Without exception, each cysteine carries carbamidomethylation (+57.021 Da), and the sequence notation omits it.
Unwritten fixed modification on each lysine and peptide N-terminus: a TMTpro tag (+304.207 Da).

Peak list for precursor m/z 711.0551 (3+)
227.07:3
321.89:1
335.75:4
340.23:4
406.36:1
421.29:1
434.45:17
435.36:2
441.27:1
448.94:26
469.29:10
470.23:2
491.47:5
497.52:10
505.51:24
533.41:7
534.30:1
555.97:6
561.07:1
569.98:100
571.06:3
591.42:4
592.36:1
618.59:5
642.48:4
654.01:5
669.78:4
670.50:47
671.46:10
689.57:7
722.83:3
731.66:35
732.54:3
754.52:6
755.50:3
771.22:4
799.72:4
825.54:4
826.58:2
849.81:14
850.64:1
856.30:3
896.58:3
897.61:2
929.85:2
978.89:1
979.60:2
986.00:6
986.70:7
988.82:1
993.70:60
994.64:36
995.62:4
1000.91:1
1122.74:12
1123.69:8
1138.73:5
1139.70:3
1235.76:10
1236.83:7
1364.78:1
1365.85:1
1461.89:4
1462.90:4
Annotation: 591.42 is y5, 754.52 is y6, 825.54 is y7, 993.70 is y9, 497.52 is y9^2+, 1122.74 is y10, 1364.78 is y12, 1461.89 is y13, 731.66 is y13^2+, 849.81 is y15^2+, 434.45 is b1, 533.41 is b2, 670.50 is b3, 335.75 is b3^2+, 1138.73 is b7, 569.98 is b7^2+, 654.01 is b9^2+, 689.57 is b10^2+, 771.22 is b11^2+, 799.72 is b12^2+, 856.30 is b13^2+, 642.48 is a3, 448.94 is y8^2+ or b5^2+, 505.51 is b6^2+ or a2, 1235.76 is y11 or b8, 435.36 is b1 isotope, 534.30 is b2 isotope, 592.36 is y5 isotope, 671.46 is b3 isotope, 755.50 is y6 isotope, 826.58 is y7 isotope, 994.64 is y9 isotope, 1123.69 is y10 isotope, 1139.70 is b7 isotope, 1365.85 is y12 isotope, 1462.90 is y13 isotope
Possible peptides:
  EVHPELEPAAYGLFVR 99%
Calculated mass: 2130.1434 Da | Intensity explained: 84% | Bond coverage: 11 of 15 | Protein match: Transcriptional regulator (DEJ46_12595, A0A5P2AQI7) | Protein positions: 46-61 | Species: Streptomyces venezuelae | Observed mass: 2130.143 Da

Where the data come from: Origin (species): Streptomyces venezuelae. Conditions of this sample: strain: NRRL B-65442; material: mycelium from agar colonies; time: 5 days; mixed channels: wild type and mtrA deletion, each on MYM agar and R2YE agar; genome: NZ_CP018074.1. The sample was digested using trypsin. The measurements used Orbitrap Eclipse as the mass spectrometer and CID for fragmentation. Expect fragment mass errors of up to 0.5 m/z.